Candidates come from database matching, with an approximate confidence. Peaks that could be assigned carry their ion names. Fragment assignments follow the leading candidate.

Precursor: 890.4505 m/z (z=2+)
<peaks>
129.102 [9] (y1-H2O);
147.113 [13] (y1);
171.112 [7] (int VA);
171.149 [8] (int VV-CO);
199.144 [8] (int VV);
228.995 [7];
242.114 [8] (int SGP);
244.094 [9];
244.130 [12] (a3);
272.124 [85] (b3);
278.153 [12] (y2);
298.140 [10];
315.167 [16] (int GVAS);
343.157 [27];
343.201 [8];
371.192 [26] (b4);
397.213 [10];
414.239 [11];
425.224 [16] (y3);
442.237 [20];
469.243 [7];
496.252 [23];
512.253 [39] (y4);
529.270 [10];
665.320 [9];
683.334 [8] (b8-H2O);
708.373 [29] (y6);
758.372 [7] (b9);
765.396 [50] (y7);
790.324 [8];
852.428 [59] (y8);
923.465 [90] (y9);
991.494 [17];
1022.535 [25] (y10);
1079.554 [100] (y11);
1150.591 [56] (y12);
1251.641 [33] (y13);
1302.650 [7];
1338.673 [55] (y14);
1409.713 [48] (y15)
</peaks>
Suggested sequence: GDVVASTAGVASGPVSFMK
How sure: 99%
Mods: none | Chemical formula: C77H126N20O26S | Calculated monoisotopic mass: 1778.8873 Da | Matched intensity: 82% | Bonds covered: 15 of 18 | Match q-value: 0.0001 | Measured neutral mass: 1778.886 Da | Order not fixed by the main ion series: G1-V3, P14-V15

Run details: Sample conditions: organism: Metallosphaera javensis; material: whole cells; treatment: none (host monoculture). The digesting enzyme was trypsin. Instrument = Orbitrap Exploris 480; fragmentation = HCD.